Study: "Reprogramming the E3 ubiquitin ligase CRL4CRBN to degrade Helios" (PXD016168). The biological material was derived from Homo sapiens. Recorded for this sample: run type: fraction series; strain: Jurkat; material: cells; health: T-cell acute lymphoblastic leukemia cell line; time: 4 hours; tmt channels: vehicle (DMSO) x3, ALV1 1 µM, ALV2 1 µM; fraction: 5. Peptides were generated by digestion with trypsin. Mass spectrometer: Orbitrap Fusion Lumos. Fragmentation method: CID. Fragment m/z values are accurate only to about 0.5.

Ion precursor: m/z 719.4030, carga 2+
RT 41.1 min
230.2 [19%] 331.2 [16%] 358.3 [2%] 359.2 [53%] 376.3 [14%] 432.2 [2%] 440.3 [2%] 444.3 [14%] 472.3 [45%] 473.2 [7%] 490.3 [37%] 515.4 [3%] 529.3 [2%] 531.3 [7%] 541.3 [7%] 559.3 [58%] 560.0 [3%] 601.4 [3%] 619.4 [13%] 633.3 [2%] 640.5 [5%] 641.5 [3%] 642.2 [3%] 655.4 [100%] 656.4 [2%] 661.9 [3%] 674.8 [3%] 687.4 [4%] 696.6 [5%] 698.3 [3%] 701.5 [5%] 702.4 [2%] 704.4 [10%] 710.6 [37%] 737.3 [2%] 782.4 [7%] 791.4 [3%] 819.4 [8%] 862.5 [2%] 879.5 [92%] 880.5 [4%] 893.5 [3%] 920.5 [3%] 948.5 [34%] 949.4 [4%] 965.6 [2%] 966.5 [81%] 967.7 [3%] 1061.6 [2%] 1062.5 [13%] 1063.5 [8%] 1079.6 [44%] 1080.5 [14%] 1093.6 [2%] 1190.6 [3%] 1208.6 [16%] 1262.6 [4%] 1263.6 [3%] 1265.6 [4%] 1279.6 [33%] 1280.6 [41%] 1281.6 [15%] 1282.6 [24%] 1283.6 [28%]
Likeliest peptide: (+229.16)-EISPYENK(+229.16), 0.99
Modified residues: a TMT 6/10/11-plex tag on the N-terminus and a TMT 6/10/11-plex tag on K8
Formula: C59[13C]8H106N12[15N]2O20
Monoisotopic mass: 1436.7917 Da
Error: -0.2 ppm
Intensity explained: 63%
Bonds covered: 7 of 7
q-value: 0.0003
Observed mass: 1436.791 Da
Order not shown by the fragments: none
Interpreted peaks:
879.5  y5
966.5  y6
559.3  b3
359.2  b1
472.3  b2
1079.6  y7
710.6  precursor-H2O 2+
490.3  y2
948.5  b6
331.2  a1
444.3  a2
376.3  y1
1080.5  y7 isotope
619.4  y3
1062.5  b7
1063.5  b7 isotope
819.4  b5
531.3  a3
782.4  y4
541.3  b3-H2O
880.5  y5 isotope
920.5  a6
967.7  y6 isotope
601.4  y3-H2O
791.4  a5
656.4  b4
1061.6  y7-H2O
862.5  y5-NH3
358.3  y1-H2O